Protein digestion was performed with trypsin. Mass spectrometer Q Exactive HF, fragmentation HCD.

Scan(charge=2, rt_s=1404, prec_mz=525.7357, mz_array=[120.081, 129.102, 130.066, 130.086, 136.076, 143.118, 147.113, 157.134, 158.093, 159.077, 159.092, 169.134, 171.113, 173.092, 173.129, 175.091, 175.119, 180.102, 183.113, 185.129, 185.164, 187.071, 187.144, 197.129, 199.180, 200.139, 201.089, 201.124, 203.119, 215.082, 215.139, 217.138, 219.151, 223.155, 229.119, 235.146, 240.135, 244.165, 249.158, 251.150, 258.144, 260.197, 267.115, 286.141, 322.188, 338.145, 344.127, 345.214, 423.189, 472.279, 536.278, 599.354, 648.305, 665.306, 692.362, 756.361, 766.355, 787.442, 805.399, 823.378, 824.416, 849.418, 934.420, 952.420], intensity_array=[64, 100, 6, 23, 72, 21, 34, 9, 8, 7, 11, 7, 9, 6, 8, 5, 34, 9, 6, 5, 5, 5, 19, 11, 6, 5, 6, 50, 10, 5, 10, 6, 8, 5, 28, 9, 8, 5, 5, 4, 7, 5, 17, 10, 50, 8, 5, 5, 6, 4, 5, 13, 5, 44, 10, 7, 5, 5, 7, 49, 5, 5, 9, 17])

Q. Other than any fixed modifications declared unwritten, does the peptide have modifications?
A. Yes, modified as follows: oxidation on M1 and oxidation on M6.

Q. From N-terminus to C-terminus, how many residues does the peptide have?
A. Number of residues: 8.

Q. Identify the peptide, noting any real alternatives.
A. M[Oxidation]FGYLM[Oxidation]EK, secure

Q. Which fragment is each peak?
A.
- 120.081: F immonium
- 129.102: y1-H2O
- 130.086: y1-NH3
- 136.076: Y immonium
- 147.113: y1
- 258.144: y2-H2O
- 267.115: a2
- 423.189: y3
- 472.279: y4-CH4SO
- 536.278: y4
- 692.362: y6-CH4SO
- 756.361: y6

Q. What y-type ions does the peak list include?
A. y1, y3, y4 and y6.

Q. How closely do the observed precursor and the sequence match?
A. The theoretical value, m/z 525.7354, yields a relative error of +0.6 ppm.

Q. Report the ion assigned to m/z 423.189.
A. m/z 423.189 is due to y3, that is, the last 3 residues (MEK), charge 1+.

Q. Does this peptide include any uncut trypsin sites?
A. No.